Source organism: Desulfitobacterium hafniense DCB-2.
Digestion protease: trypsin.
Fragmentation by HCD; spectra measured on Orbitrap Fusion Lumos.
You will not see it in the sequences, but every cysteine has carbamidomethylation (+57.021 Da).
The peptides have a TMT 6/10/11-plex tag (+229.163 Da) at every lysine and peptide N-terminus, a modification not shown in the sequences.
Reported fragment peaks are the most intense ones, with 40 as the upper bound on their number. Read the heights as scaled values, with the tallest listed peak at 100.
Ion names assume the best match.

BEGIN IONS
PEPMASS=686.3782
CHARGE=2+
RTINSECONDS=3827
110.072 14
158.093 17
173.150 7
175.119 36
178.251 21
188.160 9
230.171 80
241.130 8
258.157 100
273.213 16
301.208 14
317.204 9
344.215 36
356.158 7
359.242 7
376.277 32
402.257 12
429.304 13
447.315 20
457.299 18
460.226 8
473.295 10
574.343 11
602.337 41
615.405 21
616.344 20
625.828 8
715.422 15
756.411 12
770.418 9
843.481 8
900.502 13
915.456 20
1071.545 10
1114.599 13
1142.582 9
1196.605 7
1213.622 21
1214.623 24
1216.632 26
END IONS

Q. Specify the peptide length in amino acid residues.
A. Number of residues: 10.

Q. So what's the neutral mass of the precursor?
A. By the relation M = (m/z − 1.00728) × 2, M is 1370.742 Da.

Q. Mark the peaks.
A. 175.119 y1 +R; 359.242 y3 +IA; 616.344 y5 +QE; 915.456 y8 +PSD; 344.215 b1 +N; 457.299 b2 +I; 756.411 b5 +PSD; 158.093 y1-NH3; 429.304 a2; 230.171 tag ion

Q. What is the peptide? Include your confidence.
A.
* NIPSDQEIAR (near certain)

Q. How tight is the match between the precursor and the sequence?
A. That is an error of +4.5 ppm, since the calculated m/z is 686.3751.

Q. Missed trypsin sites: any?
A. Count: 0.

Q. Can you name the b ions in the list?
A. b1, b2 and b5.